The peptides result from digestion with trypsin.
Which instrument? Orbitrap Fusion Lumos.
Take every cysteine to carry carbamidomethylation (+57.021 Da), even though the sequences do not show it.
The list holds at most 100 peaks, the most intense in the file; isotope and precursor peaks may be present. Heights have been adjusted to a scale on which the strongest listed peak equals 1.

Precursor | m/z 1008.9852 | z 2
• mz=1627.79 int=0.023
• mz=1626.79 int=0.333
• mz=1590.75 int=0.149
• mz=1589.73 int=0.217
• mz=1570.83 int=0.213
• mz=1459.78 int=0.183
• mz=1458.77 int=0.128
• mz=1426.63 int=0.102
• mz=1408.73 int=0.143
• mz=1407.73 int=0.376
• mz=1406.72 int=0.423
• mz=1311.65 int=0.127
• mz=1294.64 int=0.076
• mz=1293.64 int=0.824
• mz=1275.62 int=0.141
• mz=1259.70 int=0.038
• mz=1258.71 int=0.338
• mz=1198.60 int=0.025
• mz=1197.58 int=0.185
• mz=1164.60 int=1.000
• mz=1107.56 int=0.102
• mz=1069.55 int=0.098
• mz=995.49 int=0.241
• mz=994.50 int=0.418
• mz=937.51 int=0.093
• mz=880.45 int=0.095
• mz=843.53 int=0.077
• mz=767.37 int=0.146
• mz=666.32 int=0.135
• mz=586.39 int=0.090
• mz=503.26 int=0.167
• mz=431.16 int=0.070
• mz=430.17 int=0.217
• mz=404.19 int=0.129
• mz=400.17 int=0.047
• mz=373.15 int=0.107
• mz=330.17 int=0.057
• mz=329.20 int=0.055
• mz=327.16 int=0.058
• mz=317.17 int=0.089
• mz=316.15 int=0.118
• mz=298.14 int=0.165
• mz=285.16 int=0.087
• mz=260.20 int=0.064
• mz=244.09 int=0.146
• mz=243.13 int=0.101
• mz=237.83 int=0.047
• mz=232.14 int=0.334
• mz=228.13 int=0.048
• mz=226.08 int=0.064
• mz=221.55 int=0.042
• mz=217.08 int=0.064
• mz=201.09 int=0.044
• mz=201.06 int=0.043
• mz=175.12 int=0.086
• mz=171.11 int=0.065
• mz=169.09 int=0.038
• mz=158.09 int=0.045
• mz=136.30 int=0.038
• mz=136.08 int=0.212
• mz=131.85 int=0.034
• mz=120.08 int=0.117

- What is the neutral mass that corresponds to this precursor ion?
  First m/z − 1.00728, then × 2: 2015.956 Da.

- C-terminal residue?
  Arginine, i.e. R.

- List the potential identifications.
  ENFGYLEGINLTYVGDGR [0.99]

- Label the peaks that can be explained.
  175.12 → y1
232.14 → y2
404.19 → y4
503.26 → y5
666.32 → y6
767.37 → y7
880.45 → y8
994.50 → y9
1107.56 → y10
1164.60 → y11
1293.64 → y12
1406.72 → y13
1626.79 → y15
244.09 → b2
158.09 → y1-NH3
1275.62 → y12-H2O
226.08 → b2-H2O
373.15 → b3-H2O
430.17 → b4-H2O
431.16 → b4-NH3
171.11 → int. GI
228.13 → int. IN
243.13 → int. LE
285.16 → int. GIN
120.08 → imm(F)
136.08 → imm(Y)
1294.64 → y12 iso1
1627.79 → y15 iso1